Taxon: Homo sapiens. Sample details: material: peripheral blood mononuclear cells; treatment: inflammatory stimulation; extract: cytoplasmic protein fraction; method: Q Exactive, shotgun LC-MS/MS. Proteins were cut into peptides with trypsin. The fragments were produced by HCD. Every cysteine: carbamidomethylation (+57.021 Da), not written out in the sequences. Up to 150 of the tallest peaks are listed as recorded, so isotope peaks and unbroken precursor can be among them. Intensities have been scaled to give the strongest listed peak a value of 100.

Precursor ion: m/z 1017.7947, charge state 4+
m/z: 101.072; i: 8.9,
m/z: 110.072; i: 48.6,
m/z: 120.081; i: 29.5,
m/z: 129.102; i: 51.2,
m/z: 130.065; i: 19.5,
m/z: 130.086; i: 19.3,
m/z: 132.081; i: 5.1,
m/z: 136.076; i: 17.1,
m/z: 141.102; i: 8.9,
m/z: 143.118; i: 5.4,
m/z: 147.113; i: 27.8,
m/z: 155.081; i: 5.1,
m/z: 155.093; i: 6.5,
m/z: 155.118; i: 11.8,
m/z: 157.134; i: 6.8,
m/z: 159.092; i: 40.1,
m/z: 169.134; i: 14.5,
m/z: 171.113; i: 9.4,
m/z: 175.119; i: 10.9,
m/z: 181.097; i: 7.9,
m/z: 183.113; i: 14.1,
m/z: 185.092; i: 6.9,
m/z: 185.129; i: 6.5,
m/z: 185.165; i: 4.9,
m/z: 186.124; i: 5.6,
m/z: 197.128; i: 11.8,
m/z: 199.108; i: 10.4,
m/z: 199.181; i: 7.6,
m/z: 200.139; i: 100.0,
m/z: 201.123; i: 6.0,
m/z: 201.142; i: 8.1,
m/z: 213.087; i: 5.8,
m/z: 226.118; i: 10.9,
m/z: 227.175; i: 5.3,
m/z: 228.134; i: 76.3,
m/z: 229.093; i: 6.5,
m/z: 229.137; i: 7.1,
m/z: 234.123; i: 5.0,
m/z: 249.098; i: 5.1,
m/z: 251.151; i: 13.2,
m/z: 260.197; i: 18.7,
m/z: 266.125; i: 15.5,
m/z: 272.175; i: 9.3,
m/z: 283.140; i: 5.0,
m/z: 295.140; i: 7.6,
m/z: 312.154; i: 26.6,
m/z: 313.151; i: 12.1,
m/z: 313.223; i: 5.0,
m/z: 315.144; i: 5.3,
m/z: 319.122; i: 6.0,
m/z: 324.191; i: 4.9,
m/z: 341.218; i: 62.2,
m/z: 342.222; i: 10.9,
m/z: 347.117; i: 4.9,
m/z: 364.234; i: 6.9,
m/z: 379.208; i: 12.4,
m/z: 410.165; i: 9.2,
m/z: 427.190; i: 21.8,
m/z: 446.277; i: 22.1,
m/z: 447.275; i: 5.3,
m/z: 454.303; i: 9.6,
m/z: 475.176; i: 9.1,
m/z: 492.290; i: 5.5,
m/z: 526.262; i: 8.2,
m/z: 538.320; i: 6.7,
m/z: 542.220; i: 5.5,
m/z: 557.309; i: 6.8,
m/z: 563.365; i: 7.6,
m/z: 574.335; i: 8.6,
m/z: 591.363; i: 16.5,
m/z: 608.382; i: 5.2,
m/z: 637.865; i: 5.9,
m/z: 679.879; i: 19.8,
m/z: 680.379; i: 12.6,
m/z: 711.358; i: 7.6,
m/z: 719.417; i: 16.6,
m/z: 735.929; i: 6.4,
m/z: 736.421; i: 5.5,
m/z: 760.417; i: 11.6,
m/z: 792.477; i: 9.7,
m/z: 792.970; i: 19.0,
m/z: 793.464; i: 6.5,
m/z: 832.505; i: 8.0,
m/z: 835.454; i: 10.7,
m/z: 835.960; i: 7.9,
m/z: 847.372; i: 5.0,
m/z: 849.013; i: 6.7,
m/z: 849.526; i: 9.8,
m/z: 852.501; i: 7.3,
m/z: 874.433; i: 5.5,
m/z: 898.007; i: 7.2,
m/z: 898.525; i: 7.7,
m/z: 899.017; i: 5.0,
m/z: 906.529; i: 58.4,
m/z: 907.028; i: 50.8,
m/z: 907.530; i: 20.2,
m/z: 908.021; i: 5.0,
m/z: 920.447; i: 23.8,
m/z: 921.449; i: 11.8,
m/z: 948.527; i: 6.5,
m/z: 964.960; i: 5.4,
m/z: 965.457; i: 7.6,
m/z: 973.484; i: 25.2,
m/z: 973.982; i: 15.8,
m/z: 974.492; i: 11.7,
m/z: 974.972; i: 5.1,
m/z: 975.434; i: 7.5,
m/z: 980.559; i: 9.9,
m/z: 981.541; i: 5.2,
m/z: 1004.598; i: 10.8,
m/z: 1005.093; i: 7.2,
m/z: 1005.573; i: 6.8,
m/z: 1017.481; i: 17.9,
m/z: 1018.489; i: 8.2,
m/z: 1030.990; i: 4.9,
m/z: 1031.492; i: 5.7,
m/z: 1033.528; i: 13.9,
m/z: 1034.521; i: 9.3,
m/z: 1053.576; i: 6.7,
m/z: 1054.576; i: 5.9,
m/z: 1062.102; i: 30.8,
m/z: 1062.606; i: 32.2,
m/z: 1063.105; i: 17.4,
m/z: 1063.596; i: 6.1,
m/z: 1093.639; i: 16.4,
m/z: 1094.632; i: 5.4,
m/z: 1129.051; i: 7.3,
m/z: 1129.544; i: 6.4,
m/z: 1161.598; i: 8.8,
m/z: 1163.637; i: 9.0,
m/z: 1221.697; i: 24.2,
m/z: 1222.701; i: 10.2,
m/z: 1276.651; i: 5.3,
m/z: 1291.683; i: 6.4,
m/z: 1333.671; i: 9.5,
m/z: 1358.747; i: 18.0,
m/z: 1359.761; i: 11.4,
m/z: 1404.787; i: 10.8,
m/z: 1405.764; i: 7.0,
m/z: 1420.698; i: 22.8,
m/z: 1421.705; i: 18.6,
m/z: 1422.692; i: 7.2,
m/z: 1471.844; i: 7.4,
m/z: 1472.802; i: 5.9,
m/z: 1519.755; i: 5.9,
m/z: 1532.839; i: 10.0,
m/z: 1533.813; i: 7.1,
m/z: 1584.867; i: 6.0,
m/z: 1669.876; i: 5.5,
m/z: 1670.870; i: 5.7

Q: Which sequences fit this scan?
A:
1) NILLHQLQSARPVILDPVDPTNNVSGDKICWQWLK (0.99)

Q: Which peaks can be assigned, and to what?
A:
| m/z | ion |
|---|---|
| 101.072 | Q immonium |
| 110.072 | H immonium |
| 129.102 | y1-H2O |
| 130.086 | y1-NH3 |
| 147.113 | y1 |
| 159.092 | W immonium |
| 169.134 | internal PV-CO |
| 171.113 | internal PT-CO |
| 181.097 | internal PT-H2O |
| 185.092 | internal DP-CO |
| 197.128 | internal PV |
| 199.108 | internal PT |
| 199.181 | internal IL-CO |
| 200.139 | a2 |
| 201.142 | a2 13C |
| 213.087 | internal DP |
| 227.175 | internal IL |
| 228.134 | b2 |
| 229.093 | internal NN |
| 229.137 | b2 13C |
| 251.151 | internal LH |
| 260.197 | y2 |
| 266.125 | internal HQ |
| 295.140 | internal PTN-H2O |
| 312.154 | internal DPV |
| 313.151 | internal PTN |
| 313.223 | a3 |
| 315.144 | internal WQ |
| 319.122 | internal CW-CO |
| 324.191 | b3-NH3 |
| 341.218 | b3 |
| 342.222 | b3 13C |
| 347.117 | internal CW |
| 364.234 | internal LLH |
| 379.208 | internal LHQ |
| 446.277 | y3 |
| 454.303 | b4 |
| 475.176 | internal CWQ |
| 492.290 | internal LLHQ |
| 526.262 | internal PTNNV |
| 538.320 | internal PVILD |
| 557.309 | y4-NH3 |
| 563.365 | a5 |
| 574.335 | y4 |
| 591.363 | b5 |
| 637.865 | b11^2 |
| 719.417 | b6 |
| 735.929 | b13^2 |
| 760.417 | y5 |
| 792.477 | b14^2 |
| 832.505 | b7 |
| 849.013 | b15^2 |
| 874.433 | y14^2 |
| 898.007 | b16-NH3^2 |
| 906.529 | b16^2 |
| 907.028 | b16^2 13C |
| 907.530 | b16^2 13C2 |
| 920.447 | y6 |
| 921.449 | y6 13C |
| 964.960 | y16-NH3^2 |
| 965.457 | y16-NH3^2 13C |
| 973.484 | y16^2 |
| 973.982 | y16^2 13C |
| 974.492 | y16^2 13C2 |
| 1004.598 | b18^2 |
| 1005.093 | b18^2 13C |
| 1030.990 | y17^2 |
| 1031.492 | y17^2 13C |
| 1033.528 | y7 |
| 1062.102 | b19^2 |
| 1062.606 | b19^2 13C |
| 1063.105 | b19^2 13C2 |
| 1129.051 | y19^2 |
| 1129.544 | y19^2 13C |
| 1276.651 | y9 |
| 1333.671 | y10 |
| 1420.698 | y11 |
| 1421.705 | y11 13C |

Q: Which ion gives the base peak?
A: The signal at m/z 200.139 corresponds to a2, namely the first 2 residues (NI), charge 1+, minus CO.

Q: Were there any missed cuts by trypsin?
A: The count is 1, after K28.

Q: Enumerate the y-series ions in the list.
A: y1, y2, y3, y4, y5, y6, y7, y9, y10, y11, y14, y16, y17 and y19.

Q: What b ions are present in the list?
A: b2, b3, b4, b5, b6, b7, b11, b13, b14, b15, b16, b18 and b19.